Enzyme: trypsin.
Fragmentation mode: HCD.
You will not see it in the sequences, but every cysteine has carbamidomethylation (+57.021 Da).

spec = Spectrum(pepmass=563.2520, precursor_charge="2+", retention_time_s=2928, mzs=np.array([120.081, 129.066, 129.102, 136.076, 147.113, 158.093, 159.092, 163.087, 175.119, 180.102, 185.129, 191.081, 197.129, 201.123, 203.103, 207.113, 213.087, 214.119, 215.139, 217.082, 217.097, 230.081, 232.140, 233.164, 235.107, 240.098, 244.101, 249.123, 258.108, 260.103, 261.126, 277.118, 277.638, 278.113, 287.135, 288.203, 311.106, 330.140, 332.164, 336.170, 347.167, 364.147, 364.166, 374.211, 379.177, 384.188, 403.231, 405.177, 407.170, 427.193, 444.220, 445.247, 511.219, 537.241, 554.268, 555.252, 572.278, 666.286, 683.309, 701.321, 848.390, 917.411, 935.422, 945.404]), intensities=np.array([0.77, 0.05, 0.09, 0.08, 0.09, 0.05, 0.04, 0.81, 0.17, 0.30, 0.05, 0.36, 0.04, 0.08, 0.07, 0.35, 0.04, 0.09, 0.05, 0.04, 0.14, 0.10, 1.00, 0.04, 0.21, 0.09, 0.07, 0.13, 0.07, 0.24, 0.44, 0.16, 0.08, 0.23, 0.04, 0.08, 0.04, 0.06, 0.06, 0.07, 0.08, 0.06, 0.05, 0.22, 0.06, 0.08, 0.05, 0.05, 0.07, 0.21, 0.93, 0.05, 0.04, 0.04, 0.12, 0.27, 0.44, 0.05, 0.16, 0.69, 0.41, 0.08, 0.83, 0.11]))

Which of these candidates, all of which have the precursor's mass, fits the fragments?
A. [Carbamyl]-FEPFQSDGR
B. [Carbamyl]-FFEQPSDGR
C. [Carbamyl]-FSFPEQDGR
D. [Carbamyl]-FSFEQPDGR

[Carbamyl]-FSFEQPDGR, labeled D.

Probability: 99%
Peak identities:
  175.119 y1
  232.140 y2
  347.167 y3
  444.220 y4
  572.278 y5
  701.321 y6
  848.390 y7
  935.422 y8
  191.081 b1
  278.113 b2
  158.093 y1-NH3
  330.140 y3-NH3
  427.193 y4-NH3
  554.268 y5-H2O
  555.252 y5-NH3
  277.638 y5-H2O++
  683.309 y6-H2O
  917.411 y8-H2O
  260.103 b2-H2O
  407.170 b3-H2O
  163.087 a1
  207.113 int(SF-CO)
  213.087 int(PD)
  217.097 int(SF-H2O)
  235.107 int(SF)
  240.098 int(EQ-H2O)
  249.123 int(FE-CO)
  258.108 int(EQ)
  277.118 int(FE)
  364.147 int(SFE)
  405.177 int(FEQ)
  120.081 immonium F